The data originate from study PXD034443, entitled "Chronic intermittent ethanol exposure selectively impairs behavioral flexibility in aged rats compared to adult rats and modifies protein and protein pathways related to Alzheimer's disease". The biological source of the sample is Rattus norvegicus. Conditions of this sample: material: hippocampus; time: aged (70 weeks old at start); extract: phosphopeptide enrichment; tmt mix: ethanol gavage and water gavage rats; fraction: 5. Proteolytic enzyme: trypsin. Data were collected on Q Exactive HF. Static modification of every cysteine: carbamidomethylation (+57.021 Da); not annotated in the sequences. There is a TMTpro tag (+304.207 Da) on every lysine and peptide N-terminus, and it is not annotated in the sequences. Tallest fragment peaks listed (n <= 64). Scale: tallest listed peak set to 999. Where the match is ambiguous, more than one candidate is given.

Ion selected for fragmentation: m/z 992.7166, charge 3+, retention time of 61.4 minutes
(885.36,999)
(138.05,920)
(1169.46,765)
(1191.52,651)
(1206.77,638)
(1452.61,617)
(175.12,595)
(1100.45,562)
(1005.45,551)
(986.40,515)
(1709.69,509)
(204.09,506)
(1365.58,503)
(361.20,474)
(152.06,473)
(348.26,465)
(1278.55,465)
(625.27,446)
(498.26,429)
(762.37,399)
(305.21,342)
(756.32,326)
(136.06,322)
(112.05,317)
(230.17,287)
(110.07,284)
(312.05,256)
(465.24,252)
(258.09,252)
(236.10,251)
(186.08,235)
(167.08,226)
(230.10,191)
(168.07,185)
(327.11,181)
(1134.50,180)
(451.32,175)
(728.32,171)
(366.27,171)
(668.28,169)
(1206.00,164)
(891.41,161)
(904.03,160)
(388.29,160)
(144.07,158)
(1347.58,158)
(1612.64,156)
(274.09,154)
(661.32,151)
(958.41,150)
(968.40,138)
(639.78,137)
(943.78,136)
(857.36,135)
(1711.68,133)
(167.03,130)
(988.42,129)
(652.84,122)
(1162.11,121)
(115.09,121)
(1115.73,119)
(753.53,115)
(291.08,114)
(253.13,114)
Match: CCMETNS(+79.97)PCSSSGENETYHWR
Match probability: 0.99
Intensity explained: 60%
Cleavages seen: 20 of 20
Species: Rattus norvegicus
Measured neutral mass: 2975.128 Da
Order not fixed by the main ion series: none
Ion assignments: b4 (885.36), b7-H3PO4 (1169.46), y9 (1191.52), y12 (1452.61), y1 (175.12), b6 (1100.45), y7 (1005.45), b5 (986.40), y14 (1709.69), y11 (1365.58), y2 (361.20), y10 (1278.55), b2 (625.27), y3 (498.26), y5 (762.37), cleaved tag (305.21), b3 (756.32), immonium H (110.07), b1 (465.24), internal PC (258.09), internal PC-CO (230.10), y8 (1134.50), a3 (728.32), y6 (891.41), y11-H2O (1347.58), y13 (1612.64), y4 (661.32), a5 (958.41), b5-H2O (968.40), y10^2 (639.78), a4 (857.36), y7-NH3 (988.42)